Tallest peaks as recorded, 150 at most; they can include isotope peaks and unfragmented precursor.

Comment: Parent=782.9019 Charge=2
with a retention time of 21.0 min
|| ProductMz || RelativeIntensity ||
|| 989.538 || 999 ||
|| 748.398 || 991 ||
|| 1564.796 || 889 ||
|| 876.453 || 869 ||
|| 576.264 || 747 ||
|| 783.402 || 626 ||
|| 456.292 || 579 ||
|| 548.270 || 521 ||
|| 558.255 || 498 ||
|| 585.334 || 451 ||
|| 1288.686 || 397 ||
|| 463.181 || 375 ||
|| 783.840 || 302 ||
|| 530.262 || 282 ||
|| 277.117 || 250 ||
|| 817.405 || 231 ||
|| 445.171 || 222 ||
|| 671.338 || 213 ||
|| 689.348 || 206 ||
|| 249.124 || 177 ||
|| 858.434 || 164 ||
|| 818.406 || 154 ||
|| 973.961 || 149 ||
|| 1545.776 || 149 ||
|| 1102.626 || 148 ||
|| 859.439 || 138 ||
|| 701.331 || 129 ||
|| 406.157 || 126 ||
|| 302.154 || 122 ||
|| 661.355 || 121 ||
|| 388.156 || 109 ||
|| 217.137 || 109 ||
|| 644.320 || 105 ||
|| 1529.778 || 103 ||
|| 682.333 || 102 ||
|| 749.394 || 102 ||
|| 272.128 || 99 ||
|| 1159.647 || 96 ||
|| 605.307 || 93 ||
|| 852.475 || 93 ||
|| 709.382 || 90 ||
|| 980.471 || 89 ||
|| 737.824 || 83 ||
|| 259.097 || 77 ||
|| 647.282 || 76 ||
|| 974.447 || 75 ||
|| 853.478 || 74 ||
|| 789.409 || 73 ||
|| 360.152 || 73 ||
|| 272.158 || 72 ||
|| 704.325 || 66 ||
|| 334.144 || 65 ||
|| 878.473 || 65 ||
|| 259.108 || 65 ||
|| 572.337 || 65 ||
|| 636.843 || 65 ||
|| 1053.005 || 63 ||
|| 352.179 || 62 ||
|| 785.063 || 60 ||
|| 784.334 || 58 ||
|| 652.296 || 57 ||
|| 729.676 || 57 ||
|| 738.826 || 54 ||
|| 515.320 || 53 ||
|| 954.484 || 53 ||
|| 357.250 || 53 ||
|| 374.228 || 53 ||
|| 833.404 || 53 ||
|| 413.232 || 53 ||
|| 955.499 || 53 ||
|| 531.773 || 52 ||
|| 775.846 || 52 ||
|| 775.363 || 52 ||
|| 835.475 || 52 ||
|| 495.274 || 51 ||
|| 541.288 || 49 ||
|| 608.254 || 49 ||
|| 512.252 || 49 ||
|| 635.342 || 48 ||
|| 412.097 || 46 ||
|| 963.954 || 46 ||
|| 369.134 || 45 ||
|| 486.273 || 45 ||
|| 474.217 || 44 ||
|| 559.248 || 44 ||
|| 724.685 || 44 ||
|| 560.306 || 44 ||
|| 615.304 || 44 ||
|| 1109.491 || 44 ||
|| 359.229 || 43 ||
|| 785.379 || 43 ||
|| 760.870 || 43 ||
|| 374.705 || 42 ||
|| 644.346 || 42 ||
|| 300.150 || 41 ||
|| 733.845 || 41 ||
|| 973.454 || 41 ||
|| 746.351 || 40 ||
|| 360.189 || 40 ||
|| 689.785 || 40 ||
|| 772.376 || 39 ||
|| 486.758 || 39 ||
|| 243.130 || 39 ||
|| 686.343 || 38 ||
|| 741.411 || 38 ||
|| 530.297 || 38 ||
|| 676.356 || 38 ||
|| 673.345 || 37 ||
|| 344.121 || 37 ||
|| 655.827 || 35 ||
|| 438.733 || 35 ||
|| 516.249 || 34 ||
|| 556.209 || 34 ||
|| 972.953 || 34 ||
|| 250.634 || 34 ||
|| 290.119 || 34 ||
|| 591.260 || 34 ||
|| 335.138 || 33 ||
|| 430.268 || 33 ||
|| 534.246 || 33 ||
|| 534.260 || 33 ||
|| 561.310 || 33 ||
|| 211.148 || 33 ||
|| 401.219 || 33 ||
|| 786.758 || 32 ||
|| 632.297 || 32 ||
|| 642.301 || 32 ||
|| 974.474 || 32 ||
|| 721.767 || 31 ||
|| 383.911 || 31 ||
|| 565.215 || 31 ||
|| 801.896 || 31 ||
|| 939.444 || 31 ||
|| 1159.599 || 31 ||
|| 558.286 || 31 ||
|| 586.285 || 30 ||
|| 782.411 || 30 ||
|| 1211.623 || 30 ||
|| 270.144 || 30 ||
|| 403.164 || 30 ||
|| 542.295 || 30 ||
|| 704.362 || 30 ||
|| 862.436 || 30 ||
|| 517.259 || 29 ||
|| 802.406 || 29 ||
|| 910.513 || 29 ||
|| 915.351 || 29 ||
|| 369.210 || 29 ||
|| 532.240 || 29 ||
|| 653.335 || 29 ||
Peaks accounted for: y4 at 456.292 | y5 at 585.334 | y6 at 748.398 | y6++ at 374.705 | y7 at 876.453 | y7++ at 438.733 | y8 at 989.538 | y8++ at 495.274 | y9 at 1102.626 | y10 at 1159.647 | y11 at 1288.686 | b2 at 277.117 | b3 at 406.157 | b4 at 463.181 | b5 at 576.264 | b6 at 689.348 | b7 at 817.405 | b8 at 980.471 | y7-H2O at 858.434 | y8-H2O++ at 486.273 | y8-NH3++ at 486.758 | y12-H2O++ at 709.382 | b2-H2O at 259.108 | b4-H2O at 445.171 | b5-H2O at 558.255 | b6-H2O at 671.338 | a2 at 249.124 | a5 at 548.270 | a6 at 661.355 | a7 at 789.409 | p at 1564.796 | b7 13C at 818.406 | y7-H2O 13C at 859.439
Putative IDs:
1. EFEGILQYEPIAR (0.99)
Modifications: none
Elemental formula: C72H109N17O22
Calculated mass: 1563.7933 Da
Backbone bonds with an ion: 8 of 12
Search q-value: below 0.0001
Precursor neutral mass: 1563.789 Da
Order not shown by the fragments: E1-F2, P10-R13

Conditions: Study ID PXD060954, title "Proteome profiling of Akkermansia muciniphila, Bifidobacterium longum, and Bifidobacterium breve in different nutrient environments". Source organism: Akkermansia muciniphila ATCC BAA-835. Recorded for this sample: strain: ATCC BAA-835; treatment: monoculture; medium: BHI base medium; material: cell pellet; time: 24 h. Proteins were digested with trypsin. Spectra from timsTOF Pro.